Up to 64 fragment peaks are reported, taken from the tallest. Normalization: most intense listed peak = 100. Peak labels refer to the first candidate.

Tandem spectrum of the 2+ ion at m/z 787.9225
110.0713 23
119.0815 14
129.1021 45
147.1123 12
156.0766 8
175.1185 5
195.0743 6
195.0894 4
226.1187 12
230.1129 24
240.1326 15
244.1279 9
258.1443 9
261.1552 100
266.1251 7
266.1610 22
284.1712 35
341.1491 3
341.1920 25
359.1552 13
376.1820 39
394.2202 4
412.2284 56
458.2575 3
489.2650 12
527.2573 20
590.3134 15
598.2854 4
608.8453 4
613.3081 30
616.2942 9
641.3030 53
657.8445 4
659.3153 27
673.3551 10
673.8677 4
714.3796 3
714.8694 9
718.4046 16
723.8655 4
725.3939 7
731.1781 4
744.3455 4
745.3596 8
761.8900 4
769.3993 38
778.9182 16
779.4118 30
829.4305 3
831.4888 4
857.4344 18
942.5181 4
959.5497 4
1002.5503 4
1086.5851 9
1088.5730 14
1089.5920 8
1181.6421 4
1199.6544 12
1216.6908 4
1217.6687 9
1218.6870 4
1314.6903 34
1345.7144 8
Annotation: 261.1552 y2; 129.1021 y1-H2O; 376.1820 y3; 1314.6903 b11; 779.4118 precursor-NH3^2; 230.1129 b2; 857.4344 b7; 778.9182 precursor-H2O^2; 718.4046 y6; 240.1326 EK-H2O internal; 590.3134 y5; 1088.5730 y9; 359.1552 b3; 489.2650 y4; 147.1123 y1; 1199.6544 b10; 1086.5851 b9; 244.1279 y2-NH3; 714.8694 b12^2; 258.1443 EK internal; 616.2942 b5; 1345.7144 y11; 1181.6421 b10-H2O; 744.3455 b6; 1216.6908 y10; 831.4888 y7; 598.2854 b5-H2O; 608.8453 y10^2; 942.5181 y8-NH3; 959.5497 y8; 657.8445 b11^2; 458.2575 KTLN(deam) internal; 341.1491 b3-H2O
Possible identities: {"TQEKEQIKTLN(deam)NK": "99%"}
Modified residues: deamidation on N11; Precursor mass error: -0.4 ppm; Matched intensity: 53%; From protein: Keratin, type II cytoskeletal 8 (KRT8, P05787)

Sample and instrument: This sample is of Homo sapiens origin. Sample details: material: cell line; strain: OVCA433. Proteolytic enzyme: trypsin. Ions fragmented via HCD.